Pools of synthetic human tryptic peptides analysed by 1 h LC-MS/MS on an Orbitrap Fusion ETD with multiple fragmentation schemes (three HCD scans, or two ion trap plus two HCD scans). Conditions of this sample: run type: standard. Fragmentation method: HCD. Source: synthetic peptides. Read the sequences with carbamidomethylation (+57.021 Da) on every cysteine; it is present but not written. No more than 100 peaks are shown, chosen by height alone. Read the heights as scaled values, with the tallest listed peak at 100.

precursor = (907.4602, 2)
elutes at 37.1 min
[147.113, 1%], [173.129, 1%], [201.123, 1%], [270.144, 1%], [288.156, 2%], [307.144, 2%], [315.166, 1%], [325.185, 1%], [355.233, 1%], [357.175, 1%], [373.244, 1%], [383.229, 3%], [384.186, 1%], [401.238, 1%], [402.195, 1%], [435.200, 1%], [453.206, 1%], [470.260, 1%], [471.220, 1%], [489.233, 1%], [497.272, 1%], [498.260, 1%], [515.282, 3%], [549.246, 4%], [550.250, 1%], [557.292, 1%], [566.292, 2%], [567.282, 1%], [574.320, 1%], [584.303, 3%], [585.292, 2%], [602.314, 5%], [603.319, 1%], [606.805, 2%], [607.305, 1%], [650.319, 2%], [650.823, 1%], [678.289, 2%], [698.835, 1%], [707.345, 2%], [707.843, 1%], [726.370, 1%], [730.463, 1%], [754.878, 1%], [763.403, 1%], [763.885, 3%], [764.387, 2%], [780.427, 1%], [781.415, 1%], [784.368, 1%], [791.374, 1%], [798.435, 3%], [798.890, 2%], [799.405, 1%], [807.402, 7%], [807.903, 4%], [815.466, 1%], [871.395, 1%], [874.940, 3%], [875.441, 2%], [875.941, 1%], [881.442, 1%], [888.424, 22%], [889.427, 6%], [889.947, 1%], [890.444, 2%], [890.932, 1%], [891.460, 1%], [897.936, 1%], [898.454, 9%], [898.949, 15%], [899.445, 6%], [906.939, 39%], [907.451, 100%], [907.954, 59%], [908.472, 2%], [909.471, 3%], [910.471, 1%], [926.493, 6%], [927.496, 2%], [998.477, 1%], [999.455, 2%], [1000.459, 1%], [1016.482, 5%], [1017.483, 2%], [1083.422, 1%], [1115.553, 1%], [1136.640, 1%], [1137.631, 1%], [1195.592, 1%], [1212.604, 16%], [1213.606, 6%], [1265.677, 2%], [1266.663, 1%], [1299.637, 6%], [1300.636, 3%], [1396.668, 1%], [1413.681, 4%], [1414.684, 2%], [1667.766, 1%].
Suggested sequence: SLSLNSPVQPLENQCK, 99%
Intensity explained: 46% | Backbone bonds with an ion: 14 of 15 | Neutral mass: 1812.906 Da | Order not fixed by the main ion series: S1-L2
Matched peaks: 147.113 is y1 | 173.129 is a2 | 201.123 is b2 | 270.144 is b3-H2O | 288.156 is b3 | 307.144 is y2 | 315.166 is int(SLN) | 325.185 is int(PVQ) | 357.175 is int(LEN) | 373.244 is a4 | 383.229 is b4-H2O | 401.238 is b4 | 435.200 is y3 | 497.272 is b5-H2O | 498.260 is b5-NH3 | 515.282 is b5 | 549.246 is y4 | 550.250 is y4 13C | 574.320 is a6 | 584.303 is b6-H2O | 585.292 is b6-NH3 | 602.314 is b6 | 603.319 is b6 13C | 606.805 is y10++ | 607.305 is y10++ 13C | 650.319 is y11++ | 650.823 is y11++ 13C | 678.289 is y5 | 698.835 is y12-NH3++ | 707.345 is y12++ | 707.843 is y12++ 13C | 754.878 is y13-H2O++ | 763.885 is y13++ | 764.387 is y13++ 13C | 780.427 is b8-H2O | 781.415 is b8-NH3 | 791.374 is y6 | 798.435 is b8 | 798.890 is y14-NH3++ | 807.402 is y14++ | 807.903 is y14++ 13C | 871.395 is y7-NH3 | 888.424 is y7 | 889.427 is y7 13C | 898.454 is p-H2O++ | 898.949 is p-NH3++ | 899.445 is p-NH3++ 13C | 909.471 is b9-NH3 | 910.471 is b9-NH3 13C | 926.493 is b9 | 927.496 is b9 13C | 998.477 is y8-H2O | 999.455 is y8-NH3 | 1000.459 is y8-NH3 13C | 1016.482 is y8 | 1017.483 is y8 13C | 1115.553 is y9 | 1136.640 is b11 | 1212.604 is y10 | 1213.606 is y10 13C | 1265.677 is b12 | 1299.637 is y11 | 1300.636 is y11 13C | 1413.681 is y12 | 1414.684 is y12 13C